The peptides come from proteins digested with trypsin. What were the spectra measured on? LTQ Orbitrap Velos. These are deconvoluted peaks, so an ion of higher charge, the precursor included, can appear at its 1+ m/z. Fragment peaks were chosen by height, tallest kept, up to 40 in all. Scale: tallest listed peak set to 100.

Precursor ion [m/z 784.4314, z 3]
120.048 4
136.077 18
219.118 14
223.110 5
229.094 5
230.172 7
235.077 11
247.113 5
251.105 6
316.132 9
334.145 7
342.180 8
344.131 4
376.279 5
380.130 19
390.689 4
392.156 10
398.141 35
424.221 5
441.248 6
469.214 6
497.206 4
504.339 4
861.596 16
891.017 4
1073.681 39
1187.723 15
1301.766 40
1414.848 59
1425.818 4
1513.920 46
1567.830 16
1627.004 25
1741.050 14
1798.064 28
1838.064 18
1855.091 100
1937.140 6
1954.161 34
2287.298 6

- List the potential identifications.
  YSM[Oxidation]VGGNLVINNPDK[TMT6plex]QK[TMT6plex]
Match confidence: 99%

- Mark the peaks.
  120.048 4 ?
136.077 18 Imm-Y
219.118 14 int M[Oxidation]V-CO
223.110 5 a(2)
229.094 5 int NN
230.172 7 cleaved tag
235.077 11 int SM[Oxidation]
247.113 5 int M[Oxidation]V
251.105 6 b(2)
316.132 9 ?
334.145 7 b(3)-CH4SO
342.180 8 int INN
344.131 4 ?
376.279 5 y(1)
380.130 19 b(3)-H2O
390.689 4 ?
392.156 10 ?
398.141 35 b(3)
424.221 5 ?
441.248 6 int VINN
469.214 6 a(4)
497.206 4 b(4)
504.339 4 y(2)
861.596 16 y(3)
891.017 4 y(12)-NH3²⁺
1073.681 39 y(5)
1187.723 15 y(6)
1301.766 40 y(7)
1414.848 59 y(8)
1425.818 4 ?
1513.920 46 y(9)
1567.830 16 ?
1627.004 25 y(10)
1741.050 14 y(11)
1798.064 28 y(12)
1838.064 18 y(13)-NH3
1855.091 100 y(13)
1937.140 6 y(14)-NH3
1954.161 34 y(14)
2287.298 6 ?

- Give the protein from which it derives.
  Contactin-1 (Cntn1, P12960), residues 91 to 107.

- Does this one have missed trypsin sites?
  No cut occurred after K15, so the count is 1.

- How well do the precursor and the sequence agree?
  The error is +0.1 ppm, given a calculated m/z of 784.4313.

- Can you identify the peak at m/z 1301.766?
  m/z 1301.766 is y(7): the last 7 residues (NNPDKQK), charge 1+.